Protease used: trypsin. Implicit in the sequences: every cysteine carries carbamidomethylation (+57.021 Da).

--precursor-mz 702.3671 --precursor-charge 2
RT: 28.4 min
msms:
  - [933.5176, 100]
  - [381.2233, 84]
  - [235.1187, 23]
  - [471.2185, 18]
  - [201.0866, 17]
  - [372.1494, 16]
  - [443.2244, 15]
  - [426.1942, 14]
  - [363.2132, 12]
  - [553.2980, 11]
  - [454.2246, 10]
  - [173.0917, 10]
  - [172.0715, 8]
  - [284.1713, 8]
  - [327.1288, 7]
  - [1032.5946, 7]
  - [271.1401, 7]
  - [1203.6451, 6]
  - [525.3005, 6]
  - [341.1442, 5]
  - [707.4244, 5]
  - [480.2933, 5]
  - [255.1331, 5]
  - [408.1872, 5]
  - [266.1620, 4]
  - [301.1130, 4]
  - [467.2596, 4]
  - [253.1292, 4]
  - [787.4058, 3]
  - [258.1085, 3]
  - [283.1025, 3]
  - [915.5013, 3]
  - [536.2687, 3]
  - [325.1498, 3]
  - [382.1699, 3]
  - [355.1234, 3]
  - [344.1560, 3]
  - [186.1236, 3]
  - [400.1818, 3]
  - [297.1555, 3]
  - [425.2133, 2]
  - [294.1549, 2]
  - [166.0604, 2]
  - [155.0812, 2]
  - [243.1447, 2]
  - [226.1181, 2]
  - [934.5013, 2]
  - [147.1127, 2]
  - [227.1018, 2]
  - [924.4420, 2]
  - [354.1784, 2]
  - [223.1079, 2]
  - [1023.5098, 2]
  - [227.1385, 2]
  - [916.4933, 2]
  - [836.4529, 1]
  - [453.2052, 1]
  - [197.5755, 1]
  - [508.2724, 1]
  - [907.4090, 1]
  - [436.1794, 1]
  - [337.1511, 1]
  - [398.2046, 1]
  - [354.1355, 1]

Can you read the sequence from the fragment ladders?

Taking the precursor at m/z 702.3671 with its charge of 2+, we get a neutral mass of 1402.720 Da.

Start at 19.018 (water plus a proton) and follow the y series from the C-terminus:
y1 147.1127: +128.0949 = K
y2 284.1713: +137.0586 = H
y3 381.2233: +97.0520 = P
y4 480.2933: +99.0700 = V
y6 707.4244: +227.1311 = a gap, perhaps A + R, or L/I + N, or Q + V
y7 836.4529: +129.0285 = E
y8 933.5176: +97.0647 = P
y9 1032.5946: +99.0770 = V
y11 1203.6451: +171.0505 = a gap, perhaps G + N
Difference between MH+ and the last y ion: 200.08 = a gap, perhaps A + E

b fragments, read from the N-terminus, starting with one proton (1.007):
b2 201.0866: +200.0793 = a gap, perhaps A + E
b3 258.1085: +57.0219 = G
b4 372.1494: +114.0409 = N
b5 471.2185: +99.0691 = V
b? 924.4420: +453.2235 = an unassigned stretch
b? 1023.5098: +99.0678 = V
The gap from the last b ion to the whole peptide (MH+, less water) is 362.21, which corresponds to an unassigned stretch

Result: {200.0793}GNVPE{227.1311}VPHK, incomplete where a mass is shown.

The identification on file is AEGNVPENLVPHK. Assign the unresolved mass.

AE accounts for the 200.0793 gap (calc. 200.080).
NL accounts for the 227.1311 gap (calc. 227.127).
The whole peptide comes to 1402.720 Da, against 1402.720 measured.

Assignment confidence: confident, 99%
Peak annotations: {"y1": 147.1127, "internal GN": 172.0715, "a2": 173.0917, "b2": 201.0866, "internal PE": 227.1018, "internal PH": 235.1187, "b3": 258.1085, "y2-H2O": 266.1620, "internal GNV": 271.1401, "internal EGN-H2O": 283.1025, "y2": 284.1713, "internal EGN": 301.1130, "internal PEN": 341.1442, "a4": 344.1560, "b4-H2O": 354.1355, "b4-NH3": 355.1234, "y3-H2O": 363.2132, "b4": 372.1494, "y3": 381.2233, "internal EGNV": 400.1818, "a5": 443.2244, "b5-H2O": 453.2052, "y8++": 467.2596, "b5": 471.2185, "y4": 480.2933, "internal PENLV": 553.2980, "y6": 707.4244, "y7": 836.4529, "b9-NH3": 907.4090, "y8-H2O": 915.5013, "y8-NH3": 916.4933, "b9": 924.4420, "y8": 933.5176, "b10": 1023.5098, "y9": 1032.5946, "y11": 1203.6451}